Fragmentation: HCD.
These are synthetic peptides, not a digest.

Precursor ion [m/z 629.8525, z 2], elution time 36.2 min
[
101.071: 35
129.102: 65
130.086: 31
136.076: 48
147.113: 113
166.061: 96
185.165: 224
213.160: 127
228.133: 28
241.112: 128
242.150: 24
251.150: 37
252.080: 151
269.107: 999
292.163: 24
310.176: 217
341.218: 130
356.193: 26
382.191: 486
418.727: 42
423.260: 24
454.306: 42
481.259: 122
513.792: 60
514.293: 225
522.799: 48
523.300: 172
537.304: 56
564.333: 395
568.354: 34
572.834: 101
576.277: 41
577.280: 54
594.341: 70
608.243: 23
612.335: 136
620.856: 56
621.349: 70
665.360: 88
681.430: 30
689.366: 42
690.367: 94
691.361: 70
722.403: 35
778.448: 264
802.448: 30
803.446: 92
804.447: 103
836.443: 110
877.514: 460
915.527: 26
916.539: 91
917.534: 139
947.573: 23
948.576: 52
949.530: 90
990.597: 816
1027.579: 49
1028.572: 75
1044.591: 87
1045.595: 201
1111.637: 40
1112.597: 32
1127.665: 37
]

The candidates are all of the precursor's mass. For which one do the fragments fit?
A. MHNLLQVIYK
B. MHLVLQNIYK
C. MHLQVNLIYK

B, sequence MHLVLQNIYK.

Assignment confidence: very strong
What each peak is:
101.071 immonium Q
129.102 y1-H2O
130.086 y1-NH3
136.076 immonium Y
147.113 y1
228.133 internal-NI
241.112 a2
242.150 internal-LQ
251.150 internal-HL
269.107 b2
292.163 y2-H2O
310.176 y2
356.193 internal-LQN
382.191 b3
418.727 b7^2+
423.260 y3
481.259 b4
537.304 y4
564.333 y9^2+
594.341 b5
665.360 y5
722.403 b6
778.448 y6
836.443 b7
877.514 y7
949.530 b8
990.597 y8
1112.597 b9
1127.665 y9
Probably mixed in: LVQLILHEYK (2+), giving b2 213.160, b3 341.218, b4 454.306, y4 576.277, y5 689.366, y6 802.448, y7 915.527